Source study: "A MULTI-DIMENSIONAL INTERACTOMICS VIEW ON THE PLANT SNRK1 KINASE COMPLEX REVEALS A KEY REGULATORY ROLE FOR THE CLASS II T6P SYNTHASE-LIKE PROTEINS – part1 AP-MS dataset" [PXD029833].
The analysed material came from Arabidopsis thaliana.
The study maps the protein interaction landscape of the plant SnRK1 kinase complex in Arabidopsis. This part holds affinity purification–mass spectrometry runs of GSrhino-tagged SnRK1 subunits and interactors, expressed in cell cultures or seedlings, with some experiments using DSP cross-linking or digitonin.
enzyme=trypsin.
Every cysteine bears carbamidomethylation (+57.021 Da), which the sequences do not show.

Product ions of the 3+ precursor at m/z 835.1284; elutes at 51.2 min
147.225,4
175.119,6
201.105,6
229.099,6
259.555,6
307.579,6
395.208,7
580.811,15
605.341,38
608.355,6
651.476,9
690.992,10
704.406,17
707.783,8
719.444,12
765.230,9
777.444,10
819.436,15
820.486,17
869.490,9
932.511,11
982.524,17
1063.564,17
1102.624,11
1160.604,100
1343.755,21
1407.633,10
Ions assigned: y1 = 175.119, y3 = 395.208, y5 = 605.341, y6 = 704.406, y7 = 819.436, y8 = 932.511, y9 = 1063.564, y10 = 1160.604, y10^2 = 580.811, b6 = 719.444, b7 = 820.486, b10 = 1102.624, b11^2 = 608.355, b12 = 1343.755, b14-18^2 = 777.444, internal PM-28 = 201.105, internal PM = 229.099
Match: IEIHLLTPQGLQPMLDVPIYGR
Assignment confidence: confident
Matched intensity: 78%; Bonds covered: 12 of 21; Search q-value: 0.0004; Measured neutral mass: 2502.363 Da